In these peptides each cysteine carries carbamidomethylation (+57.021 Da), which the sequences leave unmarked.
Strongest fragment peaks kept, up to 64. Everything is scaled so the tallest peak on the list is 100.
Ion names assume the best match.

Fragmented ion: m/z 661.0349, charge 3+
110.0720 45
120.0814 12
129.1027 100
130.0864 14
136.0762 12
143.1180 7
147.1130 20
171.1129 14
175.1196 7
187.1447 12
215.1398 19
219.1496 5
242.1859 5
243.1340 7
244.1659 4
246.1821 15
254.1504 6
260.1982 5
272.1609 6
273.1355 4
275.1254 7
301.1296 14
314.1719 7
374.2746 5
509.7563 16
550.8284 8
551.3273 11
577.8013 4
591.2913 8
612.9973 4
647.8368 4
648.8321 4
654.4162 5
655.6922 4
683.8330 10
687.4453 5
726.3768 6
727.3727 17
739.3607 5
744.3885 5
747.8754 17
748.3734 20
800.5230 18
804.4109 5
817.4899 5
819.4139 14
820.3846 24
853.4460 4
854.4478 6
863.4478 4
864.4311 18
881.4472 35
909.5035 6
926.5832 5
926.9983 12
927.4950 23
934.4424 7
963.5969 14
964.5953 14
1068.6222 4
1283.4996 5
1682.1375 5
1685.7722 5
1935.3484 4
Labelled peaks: 147.1130: y1; 246.1821: y2; 374.2746: y3; 687.4453: y6; 800.5230: y7; 963.5969: y8; 550.8284: y9^2+; 926.9983: y16^2+; 744.3885: b7; 881.4472: b8; 509.7563: b9^2+; 591.2913: b10^2+; 647.8368: b11^2+; 747.8754: b13^2+; 804.4109: b14^2+; 129.1027: y1-18; 130.0864: y1-17; 726.3768: b7-18; 727.3727: b7-17; 863.4478: b8-18; 864.4311: b8-17; 739.3607: b13-17^2+; 215.1398: int(LE-28); 242.1859: int(LK); 243.1340: int(LE); 273.1355: int(HY-28); 275.1254: int(HH); 301.1296: int(HY); 314.1719: int(LEA); 110.0720: imm(H); 136.0762: imm(Y); 748.3734: b13^2+ isotope; 927.4950: y16^2+ isotope; 964.5953: y8 isotope
Proposed peptides:
* KSENTAIHHYLEALKVK (0.99)
Elemental formula: C89H145N25O26
Precursor error: +1.8 ppm
Intensity explained: 71%
Bond coverage: 10 of 16
Measured neutral mass: 1980.083 Da
Stretches of unproven order: S2-I7, E12-A13

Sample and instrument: The sample was sourced from Homo sapiens. Proteolysis was carried out with trypsin. Fragmentation used: HCD.